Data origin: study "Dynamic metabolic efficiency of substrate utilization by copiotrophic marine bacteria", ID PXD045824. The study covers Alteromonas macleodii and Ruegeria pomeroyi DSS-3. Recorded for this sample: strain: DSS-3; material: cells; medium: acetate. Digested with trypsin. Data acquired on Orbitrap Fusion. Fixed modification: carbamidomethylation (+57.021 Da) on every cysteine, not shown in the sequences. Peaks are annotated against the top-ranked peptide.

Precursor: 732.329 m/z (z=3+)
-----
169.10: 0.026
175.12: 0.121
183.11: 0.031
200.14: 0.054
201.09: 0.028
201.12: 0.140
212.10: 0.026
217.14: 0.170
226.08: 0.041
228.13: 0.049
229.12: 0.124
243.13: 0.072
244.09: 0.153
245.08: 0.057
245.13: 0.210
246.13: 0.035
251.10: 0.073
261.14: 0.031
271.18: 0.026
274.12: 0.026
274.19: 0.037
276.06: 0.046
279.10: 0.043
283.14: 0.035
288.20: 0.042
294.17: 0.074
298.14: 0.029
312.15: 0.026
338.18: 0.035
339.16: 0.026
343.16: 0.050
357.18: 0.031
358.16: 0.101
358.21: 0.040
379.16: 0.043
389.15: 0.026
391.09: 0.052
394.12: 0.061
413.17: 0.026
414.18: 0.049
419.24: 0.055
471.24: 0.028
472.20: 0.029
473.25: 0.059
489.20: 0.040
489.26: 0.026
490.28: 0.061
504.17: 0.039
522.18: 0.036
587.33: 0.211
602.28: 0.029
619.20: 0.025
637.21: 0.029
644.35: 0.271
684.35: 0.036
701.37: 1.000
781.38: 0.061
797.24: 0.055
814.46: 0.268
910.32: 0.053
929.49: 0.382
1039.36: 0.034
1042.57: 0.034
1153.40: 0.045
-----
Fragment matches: internal-PA at 169.10 | y1 at 175.12 | internal-NI-CO at 200.14 | internal-ID-CO at 201.12 | internal-GGP at 212.10 | internal-MI-CO at 217.14 | b3-H2O at 226.08 | internal-NI at 228.13 | internal-ID at 229.12 | internal-IE at 243.13 | b3 at 244.09 | internal-MI at 245.13 | internal-CI-CO at 246.13 | internal-DY-CO at 251.10 | y2-NH3 at 271.18 | internal-CI at 274.12 | internal-DC at 276.06 | internal-DY at 279.10 | internal-GGPA at 283.14 | y2 at 288.20 | y5 2+ at 294.17 | internal-IEN-H2O at 339.16 | internal-NID at 343.16 | internal-IEN at 357.18 | b4-H2O at 389.15 | internal-DDC at 391.09 | internal-DYD at 394.12 | y3 at 419.24 | internal-ENID at 472.20 | y4 at 490.28 | b5-H2O at 504.17 | b5 at 522.18 | y5 at 587.33 | b6-H2O at 619.20 | b6 at 637.21 | y6 at 644.35 | y7-NH3 at 684.35 | y7 at 701.37 | b7 at 797.24 | y8 at 814.46 | b8 at 910.32 | y9 at 929.49 | b9 at 1039.36 | y10 at 1042.57 | b10 at 1153.40
Suggested sequence: GADYDDCIENIDIGGPAMIR
ID confidence: 0.99
Monoisotopic mass: 2193.9671 Da
Matched intensity: 85%
Bonds covered: 16 of 19
Protein: Bifunctional purine biosynthesis protein PurH (purH, Q5LN38)
Precursor neutral mass: 2193.965 Da